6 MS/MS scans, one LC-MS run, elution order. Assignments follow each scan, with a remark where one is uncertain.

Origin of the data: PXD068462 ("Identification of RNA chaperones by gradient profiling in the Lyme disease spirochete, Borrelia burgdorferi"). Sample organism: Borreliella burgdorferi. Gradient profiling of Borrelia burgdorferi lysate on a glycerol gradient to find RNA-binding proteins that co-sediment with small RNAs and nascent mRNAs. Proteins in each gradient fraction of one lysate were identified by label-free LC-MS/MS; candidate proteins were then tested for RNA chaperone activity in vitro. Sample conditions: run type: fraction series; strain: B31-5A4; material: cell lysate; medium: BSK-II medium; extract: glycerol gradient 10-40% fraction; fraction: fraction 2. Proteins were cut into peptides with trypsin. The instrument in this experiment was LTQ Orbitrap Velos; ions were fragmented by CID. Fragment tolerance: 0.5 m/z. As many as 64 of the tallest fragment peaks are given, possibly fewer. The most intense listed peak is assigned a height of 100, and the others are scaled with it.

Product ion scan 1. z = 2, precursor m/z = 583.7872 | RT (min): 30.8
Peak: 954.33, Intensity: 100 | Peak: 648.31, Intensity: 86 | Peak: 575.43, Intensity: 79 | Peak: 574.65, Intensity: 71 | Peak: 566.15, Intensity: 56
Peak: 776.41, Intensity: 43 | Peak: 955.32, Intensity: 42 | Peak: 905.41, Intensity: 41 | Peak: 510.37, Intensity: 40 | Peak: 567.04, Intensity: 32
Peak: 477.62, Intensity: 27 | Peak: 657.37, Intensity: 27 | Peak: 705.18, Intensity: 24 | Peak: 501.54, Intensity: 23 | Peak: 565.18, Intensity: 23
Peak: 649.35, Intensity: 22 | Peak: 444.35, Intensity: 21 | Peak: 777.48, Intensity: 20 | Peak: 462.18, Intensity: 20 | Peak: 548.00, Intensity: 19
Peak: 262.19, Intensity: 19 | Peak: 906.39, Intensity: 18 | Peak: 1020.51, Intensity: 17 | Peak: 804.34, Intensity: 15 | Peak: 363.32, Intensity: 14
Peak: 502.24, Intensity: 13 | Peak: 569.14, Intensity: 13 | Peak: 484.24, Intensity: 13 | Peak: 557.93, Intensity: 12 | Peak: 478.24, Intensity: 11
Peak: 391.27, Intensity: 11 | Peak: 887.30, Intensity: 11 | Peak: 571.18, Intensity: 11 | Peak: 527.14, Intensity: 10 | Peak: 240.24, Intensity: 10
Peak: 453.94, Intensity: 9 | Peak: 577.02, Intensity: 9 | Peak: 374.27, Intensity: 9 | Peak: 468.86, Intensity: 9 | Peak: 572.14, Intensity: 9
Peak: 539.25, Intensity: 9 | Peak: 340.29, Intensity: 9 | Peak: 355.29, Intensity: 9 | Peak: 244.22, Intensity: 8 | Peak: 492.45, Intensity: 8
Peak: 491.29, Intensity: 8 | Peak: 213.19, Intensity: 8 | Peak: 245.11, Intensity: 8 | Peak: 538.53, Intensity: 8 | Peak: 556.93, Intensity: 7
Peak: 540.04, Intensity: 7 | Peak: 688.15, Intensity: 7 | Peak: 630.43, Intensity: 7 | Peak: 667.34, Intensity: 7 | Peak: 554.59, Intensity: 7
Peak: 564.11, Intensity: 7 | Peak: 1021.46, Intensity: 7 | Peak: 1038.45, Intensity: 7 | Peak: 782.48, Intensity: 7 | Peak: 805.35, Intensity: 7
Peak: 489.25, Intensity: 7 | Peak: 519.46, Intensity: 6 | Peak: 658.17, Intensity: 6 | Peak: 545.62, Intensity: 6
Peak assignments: y6+ 648.31; precursor-H2O++ 574.65; y7+ 776.41; y8+ 905.41; y9++ 510.37; b6+ 705.18; y6+ iso1 649.35; y8-H2O++ or y4-H2O+ 444.35; y7+ iso1 777.48; y4+ 462.18; b2+ 262.19; y8+ iso1 906.39; b9+ 1020.51; b7+ 804.34; y3+ 363.32; b4-NH3+ 502.24; b3+ 391.27; b3-NH3+ 374.27; b2-H2O+ 244.22; a4+ 491.29; b6-NH3+ 688.15; y6-H2O+ 630.43; b9+ iso1 1021.46; b7+ iso1 805.35; b4+ 519.46
Possible peptides:
- FNEKGEVSEK - 0.95

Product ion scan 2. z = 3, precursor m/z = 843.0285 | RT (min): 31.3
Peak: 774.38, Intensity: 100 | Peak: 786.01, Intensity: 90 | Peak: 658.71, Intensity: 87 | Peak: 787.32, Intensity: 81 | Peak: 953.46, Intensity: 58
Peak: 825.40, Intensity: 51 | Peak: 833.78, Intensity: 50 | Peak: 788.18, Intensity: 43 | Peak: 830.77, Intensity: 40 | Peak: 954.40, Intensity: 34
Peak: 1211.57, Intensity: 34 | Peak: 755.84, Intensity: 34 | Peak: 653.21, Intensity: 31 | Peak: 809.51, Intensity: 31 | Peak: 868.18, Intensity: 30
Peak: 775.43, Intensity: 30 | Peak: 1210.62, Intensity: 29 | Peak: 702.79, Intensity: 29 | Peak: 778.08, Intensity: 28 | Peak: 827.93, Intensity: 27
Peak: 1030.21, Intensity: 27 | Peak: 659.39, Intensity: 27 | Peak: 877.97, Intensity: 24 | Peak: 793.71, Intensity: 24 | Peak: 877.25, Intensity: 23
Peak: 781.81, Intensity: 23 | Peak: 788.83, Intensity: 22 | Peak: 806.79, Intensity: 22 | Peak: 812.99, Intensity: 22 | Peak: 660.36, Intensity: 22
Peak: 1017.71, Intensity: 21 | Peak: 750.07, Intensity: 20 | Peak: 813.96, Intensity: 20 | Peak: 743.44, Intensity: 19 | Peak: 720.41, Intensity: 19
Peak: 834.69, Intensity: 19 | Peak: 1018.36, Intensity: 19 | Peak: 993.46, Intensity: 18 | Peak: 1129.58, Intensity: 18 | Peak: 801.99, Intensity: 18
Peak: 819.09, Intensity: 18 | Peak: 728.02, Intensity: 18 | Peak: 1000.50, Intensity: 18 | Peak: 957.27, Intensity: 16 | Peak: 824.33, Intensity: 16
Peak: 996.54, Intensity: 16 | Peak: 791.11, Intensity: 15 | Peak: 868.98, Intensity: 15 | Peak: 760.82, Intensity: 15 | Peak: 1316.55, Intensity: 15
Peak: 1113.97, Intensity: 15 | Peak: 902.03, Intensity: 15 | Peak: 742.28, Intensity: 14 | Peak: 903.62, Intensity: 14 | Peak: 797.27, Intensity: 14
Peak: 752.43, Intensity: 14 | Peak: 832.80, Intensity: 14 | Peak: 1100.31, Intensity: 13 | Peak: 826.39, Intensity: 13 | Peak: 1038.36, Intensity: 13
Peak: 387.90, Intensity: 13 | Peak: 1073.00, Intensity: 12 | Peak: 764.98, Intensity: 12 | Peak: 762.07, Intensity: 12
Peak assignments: none
Possible peptides: no reliable match

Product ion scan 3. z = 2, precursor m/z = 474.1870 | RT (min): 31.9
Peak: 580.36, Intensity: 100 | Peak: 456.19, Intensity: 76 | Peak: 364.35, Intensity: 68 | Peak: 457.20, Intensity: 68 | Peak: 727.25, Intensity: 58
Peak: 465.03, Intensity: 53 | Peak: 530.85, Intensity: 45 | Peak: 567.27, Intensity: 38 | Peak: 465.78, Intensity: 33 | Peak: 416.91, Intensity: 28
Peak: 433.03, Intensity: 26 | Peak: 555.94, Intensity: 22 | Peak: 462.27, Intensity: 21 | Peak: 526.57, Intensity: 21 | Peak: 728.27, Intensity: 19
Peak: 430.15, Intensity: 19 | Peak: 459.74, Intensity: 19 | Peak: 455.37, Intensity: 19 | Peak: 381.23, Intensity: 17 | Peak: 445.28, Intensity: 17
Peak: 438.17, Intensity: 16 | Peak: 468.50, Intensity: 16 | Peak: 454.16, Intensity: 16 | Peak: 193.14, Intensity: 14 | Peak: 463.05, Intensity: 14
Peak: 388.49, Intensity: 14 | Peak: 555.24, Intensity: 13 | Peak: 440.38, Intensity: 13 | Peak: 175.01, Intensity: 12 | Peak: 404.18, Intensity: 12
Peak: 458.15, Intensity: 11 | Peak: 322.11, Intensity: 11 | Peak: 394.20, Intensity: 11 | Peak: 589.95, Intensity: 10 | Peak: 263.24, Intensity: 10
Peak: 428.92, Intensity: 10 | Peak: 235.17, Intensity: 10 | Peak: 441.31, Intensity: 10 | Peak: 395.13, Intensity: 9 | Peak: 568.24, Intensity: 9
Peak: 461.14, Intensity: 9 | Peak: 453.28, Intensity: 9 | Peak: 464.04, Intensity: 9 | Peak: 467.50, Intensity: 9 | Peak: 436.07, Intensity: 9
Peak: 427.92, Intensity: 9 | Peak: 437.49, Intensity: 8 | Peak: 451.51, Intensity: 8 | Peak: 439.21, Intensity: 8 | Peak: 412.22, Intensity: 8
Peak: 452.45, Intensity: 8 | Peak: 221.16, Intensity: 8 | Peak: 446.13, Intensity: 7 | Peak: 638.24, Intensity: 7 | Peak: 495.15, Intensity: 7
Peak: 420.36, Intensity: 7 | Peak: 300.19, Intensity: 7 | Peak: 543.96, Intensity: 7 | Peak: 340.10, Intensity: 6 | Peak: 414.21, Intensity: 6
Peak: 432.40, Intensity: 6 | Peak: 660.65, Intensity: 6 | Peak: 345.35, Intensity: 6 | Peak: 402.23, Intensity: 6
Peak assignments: y5++ 364.35; y5+ 727.25; precursor-H2O++ 465.03; y4+ 567.27; y5+ iso1 728.27; b3+ 381.23; a2+ 193.14; y1+ 175.01; y3+ 404.18; y4+ iso1 568.24; b2+ 221.16
Possible peptides:
- GYC(cam)YNDR - 0.65

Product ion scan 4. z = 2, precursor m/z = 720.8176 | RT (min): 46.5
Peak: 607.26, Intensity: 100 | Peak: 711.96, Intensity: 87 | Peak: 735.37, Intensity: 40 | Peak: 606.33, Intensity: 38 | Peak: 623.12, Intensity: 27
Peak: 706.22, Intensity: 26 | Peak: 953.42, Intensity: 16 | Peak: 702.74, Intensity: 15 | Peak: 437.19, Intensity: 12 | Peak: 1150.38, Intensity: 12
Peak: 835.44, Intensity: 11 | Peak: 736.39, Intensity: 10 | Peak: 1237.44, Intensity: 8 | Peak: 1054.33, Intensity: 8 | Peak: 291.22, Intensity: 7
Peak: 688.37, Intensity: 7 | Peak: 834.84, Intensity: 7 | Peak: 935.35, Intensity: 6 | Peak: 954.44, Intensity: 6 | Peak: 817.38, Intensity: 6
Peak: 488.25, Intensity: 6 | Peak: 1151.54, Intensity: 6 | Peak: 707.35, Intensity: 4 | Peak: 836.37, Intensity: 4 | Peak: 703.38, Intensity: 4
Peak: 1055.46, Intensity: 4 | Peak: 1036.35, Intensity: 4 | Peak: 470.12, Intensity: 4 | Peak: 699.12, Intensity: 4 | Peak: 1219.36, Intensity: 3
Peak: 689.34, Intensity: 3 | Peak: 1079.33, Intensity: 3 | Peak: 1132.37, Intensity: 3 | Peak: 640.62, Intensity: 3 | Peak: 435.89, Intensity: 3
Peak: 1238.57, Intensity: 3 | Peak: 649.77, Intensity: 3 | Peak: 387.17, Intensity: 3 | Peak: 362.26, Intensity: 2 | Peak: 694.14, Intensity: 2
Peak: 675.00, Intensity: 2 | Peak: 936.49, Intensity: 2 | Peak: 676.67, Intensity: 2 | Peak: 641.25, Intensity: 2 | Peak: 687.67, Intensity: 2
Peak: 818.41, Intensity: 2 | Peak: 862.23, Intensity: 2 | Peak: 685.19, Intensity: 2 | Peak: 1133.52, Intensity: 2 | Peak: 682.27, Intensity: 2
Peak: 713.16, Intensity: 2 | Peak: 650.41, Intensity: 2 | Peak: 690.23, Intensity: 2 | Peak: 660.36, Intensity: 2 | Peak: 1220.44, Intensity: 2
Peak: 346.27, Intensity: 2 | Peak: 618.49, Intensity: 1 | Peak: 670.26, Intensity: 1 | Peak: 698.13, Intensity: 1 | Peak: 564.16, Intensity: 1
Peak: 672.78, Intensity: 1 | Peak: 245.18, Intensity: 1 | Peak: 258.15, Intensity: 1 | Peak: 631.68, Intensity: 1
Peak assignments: none
Possible peptides: no confident match

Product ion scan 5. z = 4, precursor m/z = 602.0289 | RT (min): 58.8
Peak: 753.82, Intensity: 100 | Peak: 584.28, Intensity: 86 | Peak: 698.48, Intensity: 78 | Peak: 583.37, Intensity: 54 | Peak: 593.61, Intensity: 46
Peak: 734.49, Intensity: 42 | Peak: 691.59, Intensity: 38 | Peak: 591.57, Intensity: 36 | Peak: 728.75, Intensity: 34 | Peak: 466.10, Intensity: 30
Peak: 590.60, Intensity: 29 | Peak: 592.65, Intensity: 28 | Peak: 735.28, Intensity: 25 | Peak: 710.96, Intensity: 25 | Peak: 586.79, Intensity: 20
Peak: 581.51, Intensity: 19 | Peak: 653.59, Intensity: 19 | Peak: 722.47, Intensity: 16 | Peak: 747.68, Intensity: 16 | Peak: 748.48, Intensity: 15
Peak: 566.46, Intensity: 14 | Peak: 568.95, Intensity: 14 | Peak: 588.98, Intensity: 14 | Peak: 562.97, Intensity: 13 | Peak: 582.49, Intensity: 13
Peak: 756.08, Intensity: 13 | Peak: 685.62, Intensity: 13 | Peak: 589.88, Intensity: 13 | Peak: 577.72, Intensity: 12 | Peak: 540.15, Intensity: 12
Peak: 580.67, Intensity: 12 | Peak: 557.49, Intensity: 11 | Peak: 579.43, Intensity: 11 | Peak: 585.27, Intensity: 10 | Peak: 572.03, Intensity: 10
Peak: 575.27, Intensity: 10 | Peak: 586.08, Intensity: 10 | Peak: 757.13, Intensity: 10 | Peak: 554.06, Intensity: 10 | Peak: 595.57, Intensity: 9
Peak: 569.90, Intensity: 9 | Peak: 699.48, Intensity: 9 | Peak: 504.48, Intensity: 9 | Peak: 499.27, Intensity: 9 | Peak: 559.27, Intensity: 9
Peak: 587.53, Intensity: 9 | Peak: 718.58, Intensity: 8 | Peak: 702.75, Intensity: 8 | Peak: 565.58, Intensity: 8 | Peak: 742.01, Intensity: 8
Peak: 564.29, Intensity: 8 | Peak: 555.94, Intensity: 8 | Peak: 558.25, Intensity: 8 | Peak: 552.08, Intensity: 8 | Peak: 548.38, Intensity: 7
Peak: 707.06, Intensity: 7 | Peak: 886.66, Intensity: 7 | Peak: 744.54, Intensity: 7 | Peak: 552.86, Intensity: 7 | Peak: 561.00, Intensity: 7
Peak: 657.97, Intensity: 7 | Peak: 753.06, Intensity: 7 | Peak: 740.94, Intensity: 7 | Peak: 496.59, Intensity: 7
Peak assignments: b20+++ or y20+++ 753.82; y12++ 698.48; y19+++ 734.49; y18+++ 691.59; y15+++ 591.57; y13++ 756.08; y6+ 718.58; y15++ 886.66; b13++ 744.54
Possible peptides:
- FGENGENFDPSRHEAISIEEK - 0.45

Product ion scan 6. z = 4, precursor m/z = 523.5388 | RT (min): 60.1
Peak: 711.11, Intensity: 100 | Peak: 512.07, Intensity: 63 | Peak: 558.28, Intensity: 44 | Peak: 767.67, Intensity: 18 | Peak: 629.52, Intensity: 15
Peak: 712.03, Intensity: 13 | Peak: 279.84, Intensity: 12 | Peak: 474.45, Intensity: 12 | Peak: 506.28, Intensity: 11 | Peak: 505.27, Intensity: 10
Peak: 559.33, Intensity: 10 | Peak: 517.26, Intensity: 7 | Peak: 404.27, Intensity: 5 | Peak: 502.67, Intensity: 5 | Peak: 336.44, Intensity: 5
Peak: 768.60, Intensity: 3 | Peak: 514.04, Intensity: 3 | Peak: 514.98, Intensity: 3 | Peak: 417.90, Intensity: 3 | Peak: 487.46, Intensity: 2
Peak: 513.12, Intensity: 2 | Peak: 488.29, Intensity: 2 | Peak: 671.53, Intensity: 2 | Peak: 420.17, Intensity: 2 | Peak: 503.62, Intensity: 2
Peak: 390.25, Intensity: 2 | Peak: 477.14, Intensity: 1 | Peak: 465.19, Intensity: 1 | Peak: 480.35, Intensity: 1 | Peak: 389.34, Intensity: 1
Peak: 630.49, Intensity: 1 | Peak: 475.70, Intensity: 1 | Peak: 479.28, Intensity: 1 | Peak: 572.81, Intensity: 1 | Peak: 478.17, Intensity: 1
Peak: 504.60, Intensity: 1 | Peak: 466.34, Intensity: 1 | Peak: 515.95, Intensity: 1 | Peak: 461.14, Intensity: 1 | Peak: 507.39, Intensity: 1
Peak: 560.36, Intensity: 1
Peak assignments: b13++ 711.11; b14+++ 512.07; y5+ 558.28; b14++ 767.67; b12++ 629.52; y5++ 279.84; y8++ or b13+++ 474.45; y5+ iso1 559.33; y9++ 502.67; y6++ 336.44; y7++ 417.90; y6+ 671.53
Possible peptides:
- IKEAESKTISGLYIPENAK - 0.90